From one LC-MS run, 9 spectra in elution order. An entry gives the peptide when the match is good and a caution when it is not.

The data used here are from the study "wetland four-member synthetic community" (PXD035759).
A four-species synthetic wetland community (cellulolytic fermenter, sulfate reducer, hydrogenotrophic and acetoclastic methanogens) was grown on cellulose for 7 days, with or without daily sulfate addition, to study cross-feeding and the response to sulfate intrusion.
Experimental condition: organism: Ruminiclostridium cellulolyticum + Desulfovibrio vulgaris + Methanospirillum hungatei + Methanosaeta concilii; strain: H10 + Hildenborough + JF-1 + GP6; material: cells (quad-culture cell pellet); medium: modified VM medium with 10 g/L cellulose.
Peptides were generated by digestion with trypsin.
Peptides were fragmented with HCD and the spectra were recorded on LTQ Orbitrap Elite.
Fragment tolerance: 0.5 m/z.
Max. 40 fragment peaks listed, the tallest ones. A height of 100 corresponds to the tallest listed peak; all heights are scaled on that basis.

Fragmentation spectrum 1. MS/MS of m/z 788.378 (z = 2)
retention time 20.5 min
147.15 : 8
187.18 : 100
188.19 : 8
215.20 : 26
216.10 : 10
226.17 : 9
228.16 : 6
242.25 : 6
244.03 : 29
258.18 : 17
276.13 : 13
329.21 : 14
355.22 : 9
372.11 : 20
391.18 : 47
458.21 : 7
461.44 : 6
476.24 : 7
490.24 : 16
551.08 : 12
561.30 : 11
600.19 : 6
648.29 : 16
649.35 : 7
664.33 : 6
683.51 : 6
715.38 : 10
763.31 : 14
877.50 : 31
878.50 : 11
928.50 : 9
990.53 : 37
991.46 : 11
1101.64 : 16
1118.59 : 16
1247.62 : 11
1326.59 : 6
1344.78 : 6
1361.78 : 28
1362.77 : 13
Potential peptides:
- TINEQLNDSAVN(deam)EK [confident]
Formula: C64H106N18O28; Source protein: Uncharacterized protein (Ccel_0835, B8I8H9); Position in protein: 83-96; Organism: Ruminiclostridium cellulolyticum
Peak annotations: y1 = 147.15; a2 = 187.18; b2 = 215.20; y2-H2O = 258.18; y2 = 276.13; b3 = 329.21; y3 = 391.18; b4 = 458.21; y4 = 490.24; y5 = 561.30; y6 = 648.29; y6 M+1 = 649.35; y7 = 763.31; y8 = 877.50; y8 M+1 = 878.50; b8 = 928.50; y9 = 990.53; y9 M+1 = 991.46; y10-NH3 = 1101.64; y10 = 1118.59; y11 = 1247.62; y12 = 1361.78; y12 M+1 = 1362.77

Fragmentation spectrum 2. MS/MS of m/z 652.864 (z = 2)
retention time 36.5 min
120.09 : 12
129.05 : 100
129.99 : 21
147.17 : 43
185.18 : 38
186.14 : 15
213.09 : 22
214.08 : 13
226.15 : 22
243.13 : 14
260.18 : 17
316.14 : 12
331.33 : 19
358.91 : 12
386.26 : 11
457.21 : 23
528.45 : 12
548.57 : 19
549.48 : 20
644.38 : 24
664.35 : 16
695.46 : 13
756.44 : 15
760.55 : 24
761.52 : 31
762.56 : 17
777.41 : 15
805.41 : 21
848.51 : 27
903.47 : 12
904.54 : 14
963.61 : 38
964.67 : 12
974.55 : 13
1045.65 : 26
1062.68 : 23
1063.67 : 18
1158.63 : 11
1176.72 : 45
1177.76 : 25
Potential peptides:
- KNVDALDFAALK [confident]
Formula: C59H97N15O18; Source protein: Endoglucanase G (celCCG, P37700); Position in protein: 669-680; Organism: Ruminiclostridium cellulolyticum
Peak annotations: imm. F = 120.09; y1-H2O = 129.05; y1 = 147.17; b2-NH3 = 226.15; b2 = 243.13; y2 = 260.18; y3 = 331.33; b4 = 457.21; b5 = 528.45; y5 = 549.48; y6 = 664.35; b7 = 756.44; y7-NH3 = 760.55; y7 = 777.41; y8 = 848.51; b8 = 903.47; y9 = 963.61; y9 M+1 = 964.67; b9 = 974.55; b10 = 1045.65; y10 = 1062.68; y10 M+1 = 1063.67; b11 = 1158.63; y11 = 1176.72; y11 M+1 = 1177.76

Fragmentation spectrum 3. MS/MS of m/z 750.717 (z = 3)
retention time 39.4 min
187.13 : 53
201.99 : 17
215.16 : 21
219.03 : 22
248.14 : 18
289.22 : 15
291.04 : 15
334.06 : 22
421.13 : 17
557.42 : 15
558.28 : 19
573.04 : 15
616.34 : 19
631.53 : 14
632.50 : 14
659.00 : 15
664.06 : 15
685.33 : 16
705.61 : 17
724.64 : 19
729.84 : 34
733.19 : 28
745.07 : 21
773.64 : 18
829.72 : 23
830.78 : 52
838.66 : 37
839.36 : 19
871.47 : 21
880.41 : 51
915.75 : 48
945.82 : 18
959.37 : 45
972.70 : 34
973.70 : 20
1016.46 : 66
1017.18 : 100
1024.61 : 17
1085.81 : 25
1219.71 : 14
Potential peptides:
- AM(ox)DSAVNDMTLITGQ(deam)KPIVTK [fairly confident]
Formula: C95H164N24O34S2; Source protein: Large ribosomal subunit protein uL5 (rplE, B8I7Z1); Position in protein: 49-69; Organism: Ruminiclostridium cellulolyticum
Peak annotations: b2 = 219.03; y2 = 248.14; b3 = 334.06; b4 = 421.13; y5 = 557.42; y6 = 685.33; precursor-H2O^3 = 745.07; y14^2 = 773.64; y15^2 = 830.78; y8 = 871.47; y16^2 = 880.41; y17^2 = 915.75; y18^2 = 959.37; y9 = 972.70; y9 M+1 = 973.70; y19^2 = 1016.46

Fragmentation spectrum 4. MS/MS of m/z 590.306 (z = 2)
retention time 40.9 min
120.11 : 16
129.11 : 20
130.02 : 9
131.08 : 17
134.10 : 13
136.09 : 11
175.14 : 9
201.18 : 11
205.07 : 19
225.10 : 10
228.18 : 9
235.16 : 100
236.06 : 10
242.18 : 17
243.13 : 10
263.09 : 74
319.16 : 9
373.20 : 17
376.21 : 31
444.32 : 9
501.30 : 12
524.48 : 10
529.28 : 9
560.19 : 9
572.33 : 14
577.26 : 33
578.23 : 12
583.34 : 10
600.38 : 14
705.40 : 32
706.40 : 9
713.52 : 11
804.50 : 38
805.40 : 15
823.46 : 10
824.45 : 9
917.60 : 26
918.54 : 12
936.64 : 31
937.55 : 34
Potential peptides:
- DFIVKPFQAD [confident]
Formula: C56H82N12O16; Source protein: Stage 0 sporulation protein A homolog (Ccel_2037, B8I3P0); Position in protein: 100-109; Organism: Ruminiclostridium cellulolyticum
Peak annotations: imm. F = 120.11; y1 = 134.10; y2 = 205.07; a2 = 235.16; b2 = 263.09; b3 = 376.21; y5 = 577.26; y5 M+1 = 578.23; y6 = 705.40; y6 M+1 = 706.40; y7 = 804.50; y7 M+1 = 805.40; y8 = 917.60; y8 M+1 = 918.54

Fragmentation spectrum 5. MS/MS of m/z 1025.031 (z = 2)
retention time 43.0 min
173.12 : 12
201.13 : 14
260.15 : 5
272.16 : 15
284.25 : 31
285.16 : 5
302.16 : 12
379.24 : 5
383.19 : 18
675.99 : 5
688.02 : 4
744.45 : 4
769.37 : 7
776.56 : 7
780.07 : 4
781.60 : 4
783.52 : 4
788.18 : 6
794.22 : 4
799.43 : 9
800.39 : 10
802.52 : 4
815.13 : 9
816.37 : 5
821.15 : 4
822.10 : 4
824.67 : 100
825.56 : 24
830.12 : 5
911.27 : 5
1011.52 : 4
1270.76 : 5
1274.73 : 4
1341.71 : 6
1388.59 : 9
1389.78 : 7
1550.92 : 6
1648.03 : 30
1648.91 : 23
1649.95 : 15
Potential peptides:
- TVTVPPLAGNSTFTTADDLK as its M+1 isotope [fairly confident]
- TVTVPPLAGN(deam)STFTTADDLK [doubtful]
Either deamidation, or the instrument picked a heavier isotope.
Formula: C90H146N22O32; Source protein: Flagellar hook-associated protein 2 (Ccel_0105, B8I4D9); Position in protein: 276-295; Organism: Ruminiclostridium cellulolyticum
Peak annotations (best match): a2 = 173.12; b2 = 201.13; y2 = 260.15; b3-H2O = 284.25; b3 = 302.16; b4-H2O = 383.19; y16^2 = 824.67; y9 = 1011.52; y15 = 1550.92; y16 = 1648.03; y16 M+1 = 1648.91

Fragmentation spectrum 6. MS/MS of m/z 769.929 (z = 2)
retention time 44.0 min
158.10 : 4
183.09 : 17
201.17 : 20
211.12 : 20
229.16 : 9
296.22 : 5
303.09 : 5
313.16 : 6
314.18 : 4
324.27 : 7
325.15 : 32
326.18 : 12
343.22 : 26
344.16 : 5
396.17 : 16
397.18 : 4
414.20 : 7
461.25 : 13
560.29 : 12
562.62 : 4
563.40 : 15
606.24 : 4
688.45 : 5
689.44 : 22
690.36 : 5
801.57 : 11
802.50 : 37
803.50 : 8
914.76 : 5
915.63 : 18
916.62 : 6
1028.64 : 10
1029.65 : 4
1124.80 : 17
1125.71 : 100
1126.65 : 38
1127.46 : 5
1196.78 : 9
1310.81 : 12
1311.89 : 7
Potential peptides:
- EVNAPLILQ(deam)VSAGAR [confident]
Formula: C67H115N19O22; Source protein: Fructose-bisphosphate aldolase (Ccel_2222, B8I4R0); Position in protein: 40-54; Organism: Ruminiclostridium cellulolyticum
Peak annotations: y1-NH3 = 158.10; a2 = 201.17; b2-H2O = 211.12; b2 = 229.16; y3 = 303.09; b3-H2O = 325.15; b3 = 343.22; b4-H2O = 396.17; b4 = 414.20; y5 = 461.25; y6 = 560.29; y11^2 = 563.40; b6-H2O = 606.24; y7 = 689.44; y7 M+1 = 690.36; y8 = 802.50; y8 M+1 = 803.50; y9 = 915.63; y9 M+1 = 916.62; y10 = 1028.64; y10 M+1 = 1029.65; y11 = 1125.71; y11 M+1 = 1126.65; y12 = 1196.78; y13 = 1310.81; y13 M+1 = 1311.89

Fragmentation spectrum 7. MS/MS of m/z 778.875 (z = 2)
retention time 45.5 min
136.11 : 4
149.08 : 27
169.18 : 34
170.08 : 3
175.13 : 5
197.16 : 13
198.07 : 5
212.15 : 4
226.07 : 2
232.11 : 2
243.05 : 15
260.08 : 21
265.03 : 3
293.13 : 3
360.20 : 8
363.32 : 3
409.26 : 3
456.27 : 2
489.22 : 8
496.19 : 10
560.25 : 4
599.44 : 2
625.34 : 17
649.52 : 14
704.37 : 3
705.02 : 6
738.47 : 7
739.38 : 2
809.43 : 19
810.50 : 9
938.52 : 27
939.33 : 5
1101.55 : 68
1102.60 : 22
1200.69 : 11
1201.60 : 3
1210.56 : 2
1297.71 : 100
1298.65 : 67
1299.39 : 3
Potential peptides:
- MQPVYEAIESYAR [confident]
Formula: C69H105N17O22S; Source protein: Transcription activator effector binding (Ccel_3263, B8I0Z6); Position in protein: 99-111; Organism: Ruminiclostridium cellulolyticum
Peak annotations: imm. Y = 136.11; y1 = 175.13; a2 = 232.11; b2-NH3 = 243.05; b2 = 260.08; y3 = 409.26; b4 = 456.27; y4 = 496.19; y5 = 625.34; y11^2 = 649.52; y12-H2O^2 = 704.37; y6 = 738.47; y6 M+1 = 739.38; y7 = 809.43; y7 M+1 = 810.50; y8 = 938.52; y8 M+1 = 939.33; y9 = 1101.55; y9 M+1 = 1102.60; y10 = 1200.69; y10 M+1 = 1201.60; y11 = 1297.71; y11 M+1 = 1298.65

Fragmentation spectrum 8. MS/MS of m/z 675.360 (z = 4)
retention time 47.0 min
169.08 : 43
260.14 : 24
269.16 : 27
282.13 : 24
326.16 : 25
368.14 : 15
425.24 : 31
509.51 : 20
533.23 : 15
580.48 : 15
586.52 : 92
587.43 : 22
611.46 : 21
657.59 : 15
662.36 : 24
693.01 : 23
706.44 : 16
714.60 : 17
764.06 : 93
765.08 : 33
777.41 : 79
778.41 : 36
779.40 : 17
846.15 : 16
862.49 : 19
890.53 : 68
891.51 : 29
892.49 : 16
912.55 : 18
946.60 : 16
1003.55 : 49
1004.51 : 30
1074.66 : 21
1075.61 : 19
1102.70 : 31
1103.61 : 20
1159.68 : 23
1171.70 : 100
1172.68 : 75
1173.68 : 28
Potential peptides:
- AAYSSGKPAIGVGPGNVPAIIDESADIK as its M+1 isotope [fairly confident]
Formula: C119H193N31O40; Source protein: Aldehyde-alcohol dehydrogenase (Ccel_3198, B8I0G2); Position in protein: 204-231; Organism: Ruminiclostridium cellulolyticum
Peak annotations: y2 = 260.14; b6^2 = 269.16; y5 = 533.23; b13^2 = 580.48; y11^2 = 586.52; b15^2 = 657.59; y6 = 662.36; y13^2 = 693.01; b16^2 = 714.60; b17^2 = 764.06; y7 = 777.41; y7 M+1 = 778.41; y8 = 890.53; y8 M+1 = 891.51; b10 = 946.60; y9 or b11 = 1003.55; y10 = 1074.66; b12 = 1102.70; b12 M+1 = 1103.61; b13 = 1159.68; y11 = 1171.70; y11 M+1 = 1172.68

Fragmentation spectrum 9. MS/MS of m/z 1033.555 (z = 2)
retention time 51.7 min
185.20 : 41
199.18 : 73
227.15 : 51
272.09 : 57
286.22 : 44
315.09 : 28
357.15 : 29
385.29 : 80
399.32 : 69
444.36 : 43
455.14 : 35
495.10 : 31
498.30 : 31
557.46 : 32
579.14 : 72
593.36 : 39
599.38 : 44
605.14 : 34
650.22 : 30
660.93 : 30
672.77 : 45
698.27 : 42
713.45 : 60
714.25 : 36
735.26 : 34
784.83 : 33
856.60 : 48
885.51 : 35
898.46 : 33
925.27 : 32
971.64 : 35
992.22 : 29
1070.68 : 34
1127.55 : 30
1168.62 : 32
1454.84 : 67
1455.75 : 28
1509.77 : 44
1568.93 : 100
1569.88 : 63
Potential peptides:
- LLGDVNGD(-h2o)ETVDAIDLAILK [tentative]
- LLGDVNGDE(-h2o)TVDAIDLAILK [doubtful]
- LLGDVNGDET(-h2o)VDAIDLAILK [doubtful]
Too few site-determining ions to place the modification firmly.
Source protein: Endoglucanase F (celCCF, P37698); Position in protein: 664-683; Organism: Ruminiclostridium cellulolyticum
Peak annotations (best match): a2 = 199.18; b2 = 227.15; b4 = 399.32; y4 = 444.36; b5 = 498.30; y5 = 557.46; y8 = 856.60; y9 = 971.64; y10 = 1070.68; y14 = 1454.84; y14 M+1 = 1455.75; b15 = 1509.77; y15 = 1568.93; y15 M+1 = 1569.88